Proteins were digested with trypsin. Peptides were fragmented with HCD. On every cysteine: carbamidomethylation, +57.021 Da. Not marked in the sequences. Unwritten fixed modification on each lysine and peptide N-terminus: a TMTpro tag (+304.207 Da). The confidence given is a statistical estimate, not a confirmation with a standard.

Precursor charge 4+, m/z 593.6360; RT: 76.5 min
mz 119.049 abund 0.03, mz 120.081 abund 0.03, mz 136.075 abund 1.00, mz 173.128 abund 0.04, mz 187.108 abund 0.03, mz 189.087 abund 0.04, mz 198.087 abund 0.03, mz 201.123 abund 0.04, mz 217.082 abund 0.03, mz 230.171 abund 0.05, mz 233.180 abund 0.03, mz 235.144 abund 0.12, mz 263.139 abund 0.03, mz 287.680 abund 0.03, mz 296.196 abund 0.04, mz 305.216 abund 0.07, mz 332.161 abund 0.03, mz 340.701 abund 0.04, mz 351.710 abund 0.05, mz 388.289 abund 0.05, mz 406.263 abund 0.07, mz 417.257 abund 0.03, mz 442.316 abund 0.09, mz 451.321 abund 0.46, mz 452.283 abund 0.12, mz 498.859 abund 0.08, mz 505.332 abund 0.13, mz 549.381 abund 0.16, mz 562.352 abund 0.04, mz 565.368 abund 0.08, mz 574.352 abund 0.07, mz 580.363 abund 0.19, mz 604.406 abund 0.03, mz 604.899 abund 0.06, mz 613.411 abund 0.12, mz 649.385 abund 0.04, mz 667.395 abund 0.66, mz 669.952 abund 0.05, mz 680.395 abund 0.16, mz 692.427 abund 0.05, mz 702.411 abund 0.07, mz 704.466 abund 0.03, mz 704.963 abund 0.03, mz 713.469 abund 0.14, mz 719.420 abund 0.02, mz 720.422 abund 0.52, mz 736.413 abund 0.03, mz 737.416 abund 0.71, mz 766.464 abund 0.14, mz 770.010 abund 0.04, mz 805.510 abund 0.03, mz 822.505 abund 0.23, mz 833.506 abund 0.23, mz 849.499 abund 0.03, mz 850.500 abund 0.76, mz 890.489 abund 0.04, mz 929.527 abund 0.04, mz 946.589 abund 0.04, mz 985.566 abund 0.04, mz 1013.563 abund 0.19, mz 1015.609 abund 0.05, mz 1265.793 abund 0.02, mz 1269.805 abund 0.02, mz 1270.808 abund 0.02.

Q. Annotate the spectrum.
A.
y1 +K	451.321
y2²⁺ +K	442.316
y3²⁺ +L	498.859
y4²⁺ +T	549.381
y5²⁺ +Q	613.411
y6²⁺ +L	669.952
y7²⁺ +S	713.469
y8²⁺ +I	770.010
b1 +T	406.263
b2 +V	505.332
b4 +SQ	720.422
b5 +I	833.506
b6 +I	946.589
y5-H2O²⁺	604.406
y5-NH3²⁺	604.899
y7-H2O²⁺	704.466
b3-H2O	574.352
b4-H2O	702.411
b7-H2O	1015.609
a4	692.427
a5	805.510
cleaved tag	305.216
y7-H2O²⁺ iso1	704.963

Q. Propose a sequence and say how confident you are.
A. TVSQIISLQTLKK
Est. probability: 99%

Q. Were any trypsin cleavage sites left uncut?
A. 1 skipped, after K12.

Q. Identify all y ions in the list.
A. y1, y2, y3, y4, y5, y6, y7 and y8.

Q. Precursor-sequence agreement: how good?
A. The theoretical value, m/z 593.6331, yields a relative error of +4.9 ppm.

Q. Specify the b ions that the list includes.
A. b1, b2, b4, b5 and b6.